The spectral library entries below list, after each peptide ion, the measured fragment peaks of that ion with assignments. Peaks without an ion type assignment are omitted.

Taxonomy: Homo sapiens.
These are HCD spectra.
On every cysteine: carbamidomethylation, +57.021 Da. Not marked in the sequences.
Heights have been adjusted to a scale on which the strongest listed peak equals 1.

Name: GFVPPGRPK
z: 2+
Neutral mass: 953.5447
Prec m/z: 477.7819
120.082 : 0.106 immonium F, 129.103 : 0.041 y1-H2O, 155.082 : 0.013 internal-PG, 169.134 : 0.032 internal-VP-CO, 177.103 : 0.396 a2
195.114 : 0.011 internal-PP, 197.130 : 0.025 internal-VP, 205.098 : 0.398 b2, 226.156 : 0.017 y2-H2O, 244.166 : 0.021 y2
269.162 : 0.035 y5-NH3²⁺, 277.676 : 0.167 y5²⁺, 286.156 : 0.013 b3-H2O, 304.167 : 0.044 b3, 311.184 : 0.084 internal-PGR
326.202 : 0.645 y6²⁺, 408.238 : 0.124 internal-PPGR, 457.291 : 0.083 y4, 505.292 : 0.013 internal-PPGRP, 537.319 : 0.035 y5-NH3
554.344 : 0.757 y5, 651.397 : 1.000 y6, 750.463 : 0.036 y7
Match probability: 0.99

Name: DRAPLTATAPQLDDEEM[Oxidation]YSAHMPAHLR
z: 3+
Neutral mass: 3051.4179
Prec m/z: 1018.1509
226.118 : 0.154 internal-PQ, 255.108 : 0.104 b2-NH3, 259.093 : 0.032 internal-EE, 272.135 : 0.047 b2, 343.175 : 0.034 b3
374.120 : 0.029 internal-DEE, 404.721 : 0.035 b8-H2O²⁺, 425.262 : 0.046 y3, 431.233 : 0.044 y7²⁺, 454.233 : 0.109 internal-PQLD
496.298 : 0.035 y4, 553.310 : 0.060 b5, 569.260 : 0.125 internal-PQLDD, 591.794 : 0.034 y10²⁺, 593.353 : 1.000 y5
654.355 : 0.061 b6, 724.392 : 0.192 y6, 725.389 : 0.229 b7, 826.443 : 0.126 b8, 861.452 : 0.120 y7
869.483 : 0.180 a9, 879.479 : 0.032 b9-H2O, 897.477 : 0.676 b9, 932.485 : 0.060 y8, 996.812 : 0.136 precursor-CH4SO³⁺
1012.470 : 0.037 precursor-NH3³⁺, 1122.594 : 0.140 b11, 1165.037 : 0.033 b21²⁺, 1182.588 : 0.112 y10, 1350.703 : 0.141 b13
1465.756 : 0.089 b14, 1723.808 : 0.108 b16
Match probability: 0.99